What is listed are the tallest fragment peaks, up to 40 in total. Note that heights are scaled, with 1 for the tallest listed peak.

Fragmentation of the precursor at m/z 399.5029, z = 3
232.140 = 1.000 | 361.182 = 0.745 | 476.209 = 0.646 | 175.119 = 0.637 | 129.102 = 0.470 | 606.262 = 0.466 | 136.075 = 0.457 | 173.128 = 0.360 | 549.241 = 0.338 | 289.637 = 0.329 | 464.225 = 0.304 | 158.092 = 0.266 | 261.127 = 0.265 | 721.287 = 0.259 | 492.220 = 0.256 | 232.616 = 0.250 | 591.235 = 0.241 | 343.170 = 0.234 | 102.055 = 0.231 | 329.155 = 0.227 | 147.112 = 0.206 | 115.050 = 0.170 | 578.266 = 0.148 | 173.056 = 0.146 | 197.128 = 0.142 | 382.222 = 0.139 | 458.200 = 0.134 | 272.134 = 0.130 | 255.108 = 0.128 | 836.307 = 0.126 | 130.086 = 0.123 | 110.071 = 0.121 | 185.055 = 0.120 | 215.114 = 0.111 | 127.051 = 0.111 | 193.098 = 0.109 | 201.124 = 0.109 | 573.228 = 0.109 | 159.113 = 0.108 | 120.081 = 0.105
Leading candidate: DRGYGGDDEGR
ID confidence: 99%
Modifications: none; Chemical formula: C46H69N17O21; Monoisotopic mass: 1195.4854 Da; Mass error: +1.2 ppm; Backbone bonds with an ion: 9 of 10; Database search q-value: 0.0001; Measured neutral mass: 1195.487 Da; Residues whose order the peaks leave open: D1-R2
Matched peaks: 175.119 = y1; 232.140 = y2; 361.182 = y3; 476.209 = y4; 591.235 = y5; 272.134 = b2; 329.155 = b3; 492.220 = b4; 549.241 = b5; 606.262 = b6; 721.287 = b7; 836.307 = b8; 158.092 = y1-NH3; 215.114 = y2-NH3; 343.170 = y3-H2O; 458.200 = y4-H2O; 573.228 = y5-H2O; 255.108 = b2-NH3; 464.225 = a4; 578.266 = a6; 115.050 = internal GG; 173.056 = internal GD; 102.055 = imm. E; 136.075 = imm. Y

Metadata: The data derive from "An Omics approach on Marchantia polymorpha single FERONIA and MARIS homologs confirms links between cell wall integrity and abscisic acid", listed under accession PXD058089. The sample was obtained from Marchantia polymorpha. Conditions of this sample: run type: fraction series; material: thallus with rhizoids; pooled conditions: Tak-1, Tak-2, Mpfer-1, Mpmri-1; extract: strong cation exchange fractionation; fraction: SCX fraction 7. The peptides come from proteins digested with trypsin. How were the spectra acquired? On Q Exactive Plus, using HCD.